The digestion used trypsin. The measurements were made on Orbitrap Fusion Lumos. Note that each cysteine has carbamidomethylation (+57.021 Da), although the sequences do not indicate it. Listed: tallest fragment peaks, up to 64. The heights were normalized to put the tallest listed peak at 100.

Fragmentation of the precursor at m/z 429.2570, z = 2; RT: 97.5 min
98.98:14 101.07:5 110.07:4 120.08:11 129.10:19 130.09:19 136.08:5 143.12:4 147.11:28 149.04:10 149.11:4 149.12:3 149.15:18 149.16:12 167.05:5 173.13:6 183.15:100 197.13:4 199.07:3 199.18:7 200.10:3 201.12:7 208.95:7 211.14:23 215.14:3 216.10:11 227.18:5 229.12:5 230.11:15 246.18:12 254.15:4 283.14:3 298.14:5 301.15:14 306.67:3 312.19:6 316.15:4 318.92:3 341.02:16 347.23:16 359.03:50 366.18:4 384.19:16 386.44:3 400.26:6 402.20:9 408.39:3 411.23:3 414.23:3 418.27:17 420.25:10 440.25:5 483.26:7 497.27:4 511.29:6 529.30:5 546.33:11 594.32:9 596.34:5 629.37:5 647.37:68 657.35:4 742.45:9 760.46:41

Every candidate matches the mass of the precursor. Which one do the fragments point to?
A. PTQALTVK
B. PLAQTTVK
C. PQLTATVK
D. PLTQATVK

Option D. Looking at matched b and y ions, we get 5 for A, 7 for B, 7 for C and 11 for D.

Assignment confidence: confident
Peaks accounted for: 147.11 y1 | 246.18 y2 | 347.23 y3 | 418.27 y4 | 546.33 y5 | 647.37 y6 | 760.46 y7 | 211.14 b2 | 312.19 b3 | 440.25 b4 | 511.29 b5 | 129.10 y1-H2O | 130.09 y1-NH3 | 400.26 y4-H2O | 201.12 y4-NH3 2+ | 529.30 y5-NH3 | 629.37 y6-H2O | 742.45 y7-H2O | 594.32 b6-H2O | 183.15 a2 | 420.25 precursor-H2O 2+ | 197.13 internal-LT-H2O | 200.10 internal-QA | 215.14 internal-LT | 230.11 internal-TQ | 283.14 internal-TQA-H2O | 301.15 internal-TQA | 402.20 internal-TQAT | 414.23 internal-LTQA | 101.07 imm. Q